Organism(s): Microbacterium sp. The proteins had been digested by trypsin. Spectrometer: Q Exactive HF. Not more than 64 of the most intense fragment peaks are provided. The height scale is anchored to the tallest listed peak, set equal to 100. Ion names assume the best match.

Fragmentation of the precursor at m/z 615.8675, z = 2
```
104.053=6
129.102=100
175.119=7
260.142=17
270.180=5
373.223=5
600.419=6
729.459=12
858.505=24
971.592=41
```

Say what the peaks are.
104.053 = immonium M, 175.119 = y1, 260.142 = b2, 373.223 = b3, 600.419 = y5, 729.459 = y6, 858.505 = y7, 971.592 = y8

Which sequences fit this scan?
{"MKLEELALKR": "99%"}